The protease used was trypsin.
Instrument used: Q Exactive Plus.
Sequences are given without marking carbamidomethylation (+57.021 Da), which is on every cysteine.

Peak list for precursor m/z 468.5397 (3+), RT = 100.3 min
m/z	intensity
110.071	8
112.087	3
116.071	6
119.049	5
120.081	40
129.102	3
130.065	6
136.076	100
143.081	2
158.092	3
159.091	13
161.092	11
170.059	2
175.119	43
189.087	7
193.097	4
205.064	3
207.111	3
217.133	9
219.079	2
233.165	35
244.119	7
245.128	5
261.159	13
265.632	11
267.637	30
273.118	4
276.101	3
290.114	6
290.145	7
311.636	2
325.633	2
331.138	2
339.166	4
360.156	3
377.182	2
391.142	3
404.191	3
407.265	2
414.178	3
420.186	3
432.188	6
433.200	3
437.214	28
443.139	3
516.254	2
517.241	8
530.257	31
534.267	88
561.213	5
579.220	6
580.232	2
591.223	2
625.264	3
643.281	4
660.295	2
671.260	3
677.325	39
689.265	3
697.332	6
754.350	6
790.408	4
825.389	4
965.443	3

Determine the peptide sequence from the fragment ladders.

Precursor (3+) at m/z 468.5397: neutral mass 1402.597 Da.

y fragments, read from the C-terminus, starting with one water and one proton (19.018):
y1 175.119: +156.101 = R
y2 290.145: +115.026 = D
y3 437.214: +147.069 = F
y4 534.267: +97.053 = P
y5 697.332: +163.065 = Y
y6 754.350: +57.018 = G
y7 825.389: +71.039 = A
Taking the last y ion from MH+ leaves 578.22 = an unresolved gap

b-ion series, N-terminus onward, starting at 1.007 (a proton):
b2 189.087: +188.080 = tentatively G + M, or S + T, order unknown
b4 432.188: +243.101 = tentatively D + Q, or E + N, or G + W, order unknown
b5 579.220: +147.032 = M(+15.99)

From these steps alone: (188.080 Da)(243.101 Da)M[Oxidation]AGYPFDR.

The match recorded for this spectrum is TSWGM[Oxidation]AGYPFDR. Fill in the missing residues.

188.080 = TS (calculated 188.080)
243.101 = WG (calculated 243.101)
The peptide's calculated mass is 1402.598 Da.

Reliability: 0.99
Peak labels:
mz,ion
175.119,y1+
290.145,y2+
437.214,y3+
534.267,y4+
267.637,y4++
697.332,y5+
754.350,y6+
825.389,y7+
189.087,b2+
432.188,b4+
579.220,b5+
158.092,y1-NH3+
273.118,y2-NH3+
420.186,y3-NH3+
516.254,y4-H2O+
517.241,y4-NH3+
404.191,y7-H2O++
965.443,y9-CH4SO+
414.178,b4-H2O+
561.213,b5-H2O+
643.281,b7-CH4SO+
689.265,b7-H2O+
161.092,a2+
205.064,internal-GM[Oxidation]
217.133,internal-PF-CO
219.079,internal-M[Oxidation]A
245.128,internal-PF
276.101,internal-GM[Oxidation]A
331.138,internal-SWG
360.156,internal-PFD
391.142,internal-WGM[Oxidation]
112.087,immonium R-NH3
120.081,immonium F
136.076,immonium Y
159.091,immonium W